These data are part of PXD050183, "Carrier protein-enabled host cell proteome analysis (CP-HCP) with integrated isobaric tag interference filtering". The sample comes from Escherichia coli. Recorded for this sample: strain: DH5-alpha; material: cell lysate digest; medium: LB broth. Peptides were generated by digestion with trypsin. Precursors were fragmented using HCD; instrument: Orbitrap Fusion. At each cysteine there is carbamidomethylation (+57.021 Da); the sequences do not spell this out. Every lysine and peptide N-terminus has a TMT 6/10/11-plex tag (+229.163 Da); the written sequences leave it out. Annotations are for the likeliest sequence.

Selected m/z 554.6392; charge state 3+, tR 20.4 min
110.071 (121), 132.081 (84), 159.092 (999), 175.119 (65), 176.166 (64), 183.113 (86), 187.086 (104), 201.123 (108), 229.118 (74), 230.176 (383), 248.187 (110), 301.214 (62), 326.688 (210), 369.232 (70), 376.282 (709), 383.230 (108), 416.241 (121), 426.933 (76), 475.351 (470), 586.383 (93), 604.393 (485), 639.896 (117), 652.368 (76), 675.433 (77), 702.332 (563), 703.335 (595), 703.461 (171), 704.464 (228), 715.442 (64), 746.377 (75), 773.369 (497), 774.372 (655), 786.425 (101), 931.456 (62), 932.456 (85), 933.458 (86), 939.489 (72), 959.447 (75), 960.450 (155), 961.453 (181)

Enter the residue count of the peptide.
Its length is 11 residues.

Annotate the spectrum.
* 376.282 = y1 +K
* 475.351 = y2 +V
* 604.393 = y3 +E
* 703.461 = y4 +V
* 301.214 = b1 +A
* 416.241 = b2 +D
* 702.332 = b5 +NGD
* 773.369 = b6 +A
* 959.447 = b7 +W
* 586.383 = y3-H2O
* 931.456 = a7
* 201.123 = int(VE-CO)
* 229.118 = int(VE)
* 159.092 = imm. W

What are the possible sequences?
ADNGDAWVEVK
Reliability: 99%

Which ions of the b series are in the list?
b1, b2, b5, b6 and b7.

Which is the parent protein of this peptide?
Chaperone protein DnaK (dnaK, P0A6Z0), residues 96 to 106.

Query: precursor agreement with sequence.
Calc. m/z 554.6348, error +7.9 ppm.